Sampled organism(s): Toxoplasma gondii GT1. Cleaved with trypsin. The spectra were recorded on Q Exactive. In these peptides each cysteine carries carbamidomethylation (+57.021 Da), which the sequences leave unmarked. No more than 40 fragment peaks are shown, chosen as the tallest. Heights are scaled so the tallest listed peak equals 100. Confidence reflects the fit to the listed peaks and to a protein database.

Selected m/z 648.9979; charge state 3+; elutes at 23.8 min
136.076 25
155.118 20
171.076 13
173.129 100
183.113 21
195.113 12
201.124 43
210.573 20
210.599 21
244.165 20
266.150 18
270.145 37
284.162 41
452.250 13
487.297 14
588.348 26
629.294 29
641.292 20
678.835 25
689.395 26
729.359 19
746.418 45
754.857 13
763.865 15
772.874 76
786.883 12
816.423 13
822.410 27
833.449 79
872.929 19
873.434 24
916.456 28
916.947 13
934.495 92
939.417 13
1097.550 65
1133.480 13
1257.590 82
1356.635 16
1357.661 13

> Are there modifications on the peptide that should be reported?
None.

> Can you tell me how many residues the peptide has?
18 amino acid residues.

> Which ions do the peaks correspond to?
244.165 y2 +PK | 487.297 y4 +SR | 588.348 y5 +T | 689.395 y6 +T | 746.418 y7 +G | 833.449 y8 +S | 934.495 y9 +T | 1097.550 y10 +Y | 1257.590 y11 +C | 629.294 y11++ | 678.835 y12++ +V | 729.359 y13++ +T | 772.874 y14++ +S | 822.410 y15++ +V | 872.929 y16++ +T | 916.456 y17++ +S | 201.124 b2 +LS | 816.423 y8-NH3 | 763.865 y14-H2O++ | 183.113 b2-H2O | 284.162 b3-H2O | 173.129 a2 | 136.076 Y immonium | 873.434 y16++ isotope

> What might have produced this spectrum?
LSTVSTVCYTSGTTSRPK
Conf.: 99%
Competing matches: none

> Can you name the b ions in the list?
b2.